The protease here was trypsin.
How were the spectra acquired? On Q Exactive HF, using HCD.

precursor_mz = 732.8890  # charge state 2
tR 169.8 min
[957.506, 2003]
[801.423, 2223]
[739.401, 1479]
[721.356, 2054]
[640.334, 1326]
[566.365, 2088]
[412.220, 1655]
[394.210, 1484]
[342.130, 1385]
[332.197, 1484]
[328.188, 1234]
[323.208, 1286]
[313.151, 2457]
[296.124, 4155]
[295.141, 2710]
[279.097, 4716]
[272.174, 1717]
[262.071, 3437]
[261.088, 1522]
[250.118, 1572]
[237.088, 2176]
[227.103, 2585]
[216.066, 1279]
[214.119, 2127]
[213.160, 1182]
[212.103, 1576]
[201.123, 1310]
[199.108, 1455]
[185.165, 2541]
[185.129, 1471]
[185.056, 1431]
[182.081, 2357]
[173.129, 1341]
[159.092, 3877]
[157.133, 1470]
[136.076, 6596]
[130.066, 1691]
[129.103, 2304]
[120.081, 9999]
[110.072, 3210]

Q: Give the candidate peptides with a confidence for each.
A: VLDPNTVFALVNY 99%

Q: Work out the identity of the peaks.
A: 182.081 is y1, 296.124 is y2, 213.160 is b2, 328.188 is b3, 640.334 is b6, 739.401 is b7, 957.506 is b9, 279.097 is y2-NH3, 185.165 is a2, 157.133 is AL-CO internal, 173.129 is TV-CO internal, 185.129 is AL internal, 201.123 is TV internal, 212.103 is PN internal, 214.119 is VN internal, 295.141 is PNT-H2O internal, 313.151 is PNT internal, 332.197 is FAL internal, 412.220 is PNTV internal, 120.081 is imm. F, 136.076 is imm. Y

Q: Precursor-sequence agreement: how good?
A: With a calculated m/z of 732.8903, the error comes to -1.8 ppm.

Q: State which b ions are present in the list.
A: b2, b3, b6, b7 and b9.